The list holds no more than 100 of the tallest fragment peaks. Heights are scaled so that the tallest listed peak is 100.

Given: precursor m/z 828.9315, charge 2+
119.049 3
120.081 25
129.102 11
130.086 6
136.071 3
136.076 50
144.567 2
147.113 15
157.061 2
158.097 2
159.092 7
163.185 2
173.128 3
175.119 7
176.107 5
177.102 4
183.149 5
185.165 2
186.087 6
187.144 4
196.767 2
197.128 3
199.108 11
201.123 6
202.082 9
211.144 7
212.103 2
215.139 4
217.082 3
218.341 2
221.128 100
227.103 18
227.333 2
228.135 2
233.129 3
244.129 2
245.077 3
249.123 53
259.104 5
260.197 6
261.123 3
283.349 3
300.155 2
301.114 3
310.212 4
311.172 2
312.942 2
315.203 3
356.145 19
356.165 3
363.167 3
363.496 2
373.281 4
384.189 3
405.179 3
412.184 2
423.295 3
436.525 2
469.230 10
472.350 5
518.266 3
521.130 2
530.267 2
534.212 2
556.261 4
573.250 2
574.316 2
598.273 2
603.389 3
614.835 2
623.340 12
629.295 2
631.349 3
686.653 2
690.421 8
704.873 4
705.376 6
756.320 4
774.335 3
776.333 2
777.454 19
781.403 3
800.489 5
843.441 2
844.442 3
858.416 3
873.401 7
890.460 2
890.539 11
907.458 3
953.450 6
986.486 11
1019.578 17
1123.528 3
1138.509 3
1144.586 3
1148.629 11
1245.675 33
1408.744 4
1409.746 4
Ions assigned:
| m/z | ion |
|---|---|
| 147.113 | y1 |
| 260.197 | y2 |
| 373.281 | y3 |
| 472.350 | y4 |
| 603.389 | y5 |
| 690.421 | y6 |
| 777.454 | y7 |
| 890.539 | y8 |
| 1019.578 | y9 |
| 1148.629 | y10 |
| 1245.675 | y11 |
| 623.340 | y11^2+ |
| 1408.744 | y12 |
| 704.873 | y12^2+ |
| 249.123 | b2 |
| 412.184 | b3 |
| 129.102 | y1-H2O |
| 130.086 | y1-NH3 |
| 221.128 | a2 |
| 384.189 | a3 |
| 173.128 | int. IS-CO |
| 199.108 | int. PE-CO |
| 201.123 | int. IS |
| 227.103 | int. PE |
| 233.129 | int. YP-CO |
| 261.123 | int. YP |
| 356.145 | int. PEE |
| 405.179 | int. SSMV |
| 469.230 | int. PEEI |
| 556.261 | int. PEEIS |
| 120.081 | imm. F |
| 136.076 | imm. Y |
| 705.376 | y12^2+ isotope |
| 1409.746 | y12 isotope |
Likeliest peptide: TFYPEEISSMVLLK
Match probability: 0.50
Lower-ranked matches: TFYPEEISSMVLIK - 0.50
Leucine and isoleucine cannot be told apart here.
Precursor neutral mass: 1655.848 Da

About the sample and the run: Organism(s): Dicentrarchus labrax. Sample conditions: material: liver; time: 85 days of feeding. Enzyme: trypsin. Measurements were performed with Q Exactive as the instrument.